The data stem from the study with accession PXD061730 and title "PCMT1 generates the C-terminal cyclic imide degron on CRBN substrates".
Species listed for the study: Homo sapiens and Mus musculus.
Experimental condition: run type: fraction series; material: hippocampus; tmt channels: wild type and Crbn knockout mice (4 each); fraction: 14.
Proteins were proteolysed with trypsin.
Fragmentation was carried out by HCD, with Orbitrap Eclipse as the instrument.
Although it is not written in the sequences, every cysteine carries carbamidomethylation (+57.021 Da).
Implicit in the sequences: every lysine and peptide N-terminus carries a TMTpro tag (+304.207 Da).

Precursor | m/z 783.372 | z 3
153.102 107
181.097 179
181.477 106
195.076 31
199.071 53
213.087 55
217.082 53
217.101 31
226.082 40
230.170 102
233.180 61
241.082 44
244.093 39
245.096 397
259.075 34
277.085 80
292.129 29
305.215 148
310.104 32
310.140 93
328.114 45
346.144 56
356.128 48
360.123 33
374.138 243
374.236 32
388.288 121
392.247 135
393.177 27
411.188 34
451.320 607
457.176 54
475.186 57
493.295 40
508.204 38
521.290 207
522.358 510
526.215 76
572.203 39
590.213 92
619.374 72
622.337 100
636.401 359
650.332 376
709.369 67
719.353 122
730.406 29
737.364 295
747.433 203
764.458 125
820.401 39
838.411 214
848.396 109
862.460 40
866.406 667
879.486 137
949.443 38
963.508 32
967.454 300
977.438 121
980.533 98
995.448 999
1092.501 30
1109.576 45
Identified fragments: 995.448 is b6; 866.406 is b5; 451.320 is y1; 522.358 is y2; 245.096 is internal-PM[+15.9949]; 650.332 is b3; 636.401 is y3; 967.454 is a6; 737.364 is b4; 374.138 is internal-EPM[+15.9949]; 838.411 is a5; 521.290 is b2; 747.433 is y4-17; 305.215 is cleaved tag; 879.486 is y5; 392.247 is b1; 764.458 is y4; 719.353 is b4-18; 977.438 is b6-18; 848.396 is b5-18; 622.337 is a3; 980.533 is y6; 590.213 is internal-PM[+15.9949]ETD; 277.085 is internal-M[+15.9949]E; 619.374 is y3-17; 709.369 is a4; 475.186 is internal-PM[+15.9949]ET; 217.082 is internal-ES; 199.071 is internal-ES-18; 356.128 is internal-EPM[+15.9949]-18; 1109.576 is y7; 862.460 is y5-17; 493.295 is a2; 244.093 is internal-DQ; 259.075 is internal-M[+15.9949]E-18; 963.508 is y6-17; 217.101 is internal-PM[+15.9949]-28; 1092.501 is b7
Top hit: SEESEEPM[+15.9949]ETDQNAK, 99%
Calculated monoisotopic mass: 2347.0982 Da
Explained intensity: 83%
Backbone bonds with an ion: 14 of 14
Taxon: Mus musculus